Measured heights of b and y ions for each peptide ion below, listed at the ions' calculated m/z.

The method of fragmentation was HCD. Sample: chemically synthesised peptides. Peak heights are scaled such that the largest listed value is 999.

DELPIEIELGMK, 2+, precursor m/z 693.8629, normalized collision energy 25
245.077	629	b(2)
335.175	20	y(3)
358.161	150	b(3)
448.259	20	y(4)
455.214	20	b(4)
515.286	999	y(9)^2+
571.828	250	y(10)^2+
577.301	30	y(5)
690.385	50	y(6)
697.340	10	b(6)
819.428	120	y(7)
932.512	70	y(8)
1029.565	939	y(9)
1142.649	50	y(10)

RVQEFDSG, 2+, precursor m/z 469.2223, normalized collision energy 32
163.071	420	y(2)
256.177	110	b(2)
257.143	20	b(4)^2+
278.098	30	y(3)
384.235	310	b(3)
513.278	799	b(4)
660.346	260	b(5)
775.373	999	b(6)
862.405	20	b(7)

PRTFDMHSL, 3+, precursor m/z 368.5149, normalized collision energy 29
110.071	999	imm. H
127.584	40	b(2)^2+
132.102	609	y(1)
178.108	60	b(3)^2+
219.134	220	y(2)
254.161	320	b(2)
309.156	180	b(5)^2+
355.209	250	b(3)
356.193	160	y(3)
443.205	90	b(7)^2+
486.721	80	b(8)^2+
487.233	130	y(4)
502.277	80	b(4)
503.742	110	y(8)^2+
602.260	220	y(5)
617.304	689	b(5)
748.345	519	b(6)

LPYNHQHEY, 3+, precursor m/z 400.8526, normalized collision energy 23
182.081	40	y(1)
211.144	20	b(2)
311.124	20	y(2)
357.154	30	y(5)^2+
414.175	20	y(6)^2+
445.717	20	b(7)^2+
448.183	20	y(3)
495.707	140	y(7)^2+
510.238	20	b(8)^2+
544.233	999	y(8)^2+
827.343	20	y(6)

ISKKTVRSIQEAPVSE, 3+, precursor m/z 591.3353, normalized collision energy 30
148.060	480	y(1)
201.123	20	b(2)
235.092	979	y(2)
329.218	10	b(3)
334.161	10	y(3)
431.214	70	y(4)
457.313	10	b(4)
571.356	70	b(10)^2+
635.878	160	b(11)^2+
671.396	999	b(12)^2+
719.922	350	b(13)^2+
769.457	579	b(14)^2+
812.973	120	b(15)^2+
1270.748	10	b(11)
1341.785	50	b(12)

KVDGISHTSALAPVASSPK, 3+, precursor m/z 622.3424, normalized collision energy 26
147.113	20	y(1)
228.171	40	b(2)
244.166	120	y(2)
331.198	20	y(3)
343.198	400	b(3)
369.201	160	b(7)^2+
378.716	70	y(8)^2+
418.230	30	y(4)
419.725	280	b(8)^2+
463.241	160	b(9)^2+
489.267	40	y(5)
498.759	390	b(10)^2+
555.301	539	b(11)^2+
588.335	30	y(6)
590.820	779	b(12)^2+
600.335	30	b(6)
685.388	999	y(7)
688.880	30	b(14)^2+
737.394	110	b(7)
756.425	410	y(8)
761.915	70	y(16)^2+
767.915	20	b(16)^2+
819.428	360	y(17)^2+
859.957	60	b(18)^2+
868.963	310	y(18)^2+
940.546	180	y(10)
996.511	20	b(10)
1027.578	270	y(11)
1109.595	30	b(11)
1128.626	80	y(12)
1180.632	130	b(12)

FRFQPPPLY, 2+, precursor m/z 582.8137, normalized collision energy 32
182.081	300	y(1)
290.156	160	b(4)^2+
295.165	20	y(2)
304.177	50	b(2)
338.682	629	b(5)^2+
387.208	999	b(6)^2+
392.218	100	y(3)
435.735	330	b(7)^2+
451.245	50	b(3)
489.271	320	y(4)
492.277	40	b(8)^2+
579.304	989	b(4)
586.324	230	y(5)
676.357	260	b(5)
773.409	100	b(6)
983.546	260	b(8)

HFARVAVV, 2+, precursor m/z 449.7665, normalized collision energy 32
118.086	120	y(1)
217.155	40	y(2)
256.640	80	b(4)^2+
285.135	210	b(2)
306.174	50	b(5)^2+
341.693	390	b(6)^2+
391.227	160	b(7)^2+
512.273	20	b(4)
543.361	30	y(5)
611.341	20	b(5)
614.398	599	y(6)
682.378	170	b(6)
761.467	999	y(7)
781.447	70	b(7)

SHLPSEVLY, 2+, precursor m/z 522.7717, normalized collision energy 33
182.081	659	y(1)
225.098	290	b(2)
295.165	270	y(2)
326.158	20	b(6)^2+
338.182	739	b(3)
375.693	30	b(7)^2+
522.267	40	b(5)
651.310	679	b(6)
750.378	999	b(7)
863.462	170	b(8)

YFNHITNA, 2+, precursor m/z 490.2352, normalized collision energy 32
204.098	500	y(2)
305.146	108	y(3)
311.139	243	b(2)
338.166	81	b(5)^2+
388.690	122	b(6)^2+
425.182	81	b(3)
445.711	135	b(7)^2+
555.289	122	y(5)
562.241	878	b(4)
669.331	999	y(6)
675.325	783	b(5)
776.373	607	b(6)
816.400	297	y(7)
890.416	189	b(7)

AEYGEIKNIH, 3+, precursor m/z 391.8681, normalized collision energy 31
156.077	999	y(1)
201.087	230	b(2)
269.161	150	y(2)
312.695	160	y(5)^2+
377.216	20	y(6)^2+
383.204	280	y(3)
405.727	440	y(7)^2+
487.259	170	y(8)^2+
511.299	390	y(4)
624.383	210	y(5)
753.425	40	y(6)
810.447	270	y(7)

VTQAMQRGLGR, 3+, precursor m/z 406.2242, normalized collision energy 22
201.123	120	b(2)
279.677	10	y(5)^2+
343.706	20	y(6)^2+
400.219	130	b(4)
409.227	70	y(7)^2+
444.745	290	y(8)^2+
508.775	999	y(9)^2+
559.298	789	y(10)^2+

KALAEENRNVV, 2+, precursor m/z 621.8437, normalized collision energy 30
118.086	57	y(1)
200.139	276	b(2)
313.223	184	b(3)
384.261	184	b(4)
513.303	149	b(5)
513.770	356	b(9)^2+
563.304	999	b(10)^2+
601.342	287	y(5)
642.346	115	b(6)
730.384	276	y(6)
859.427	620	y(7)
930.464	769	y(8)
1026.533	161	b(9)
1043.548	838	y(9)
1114.585	781	y(10)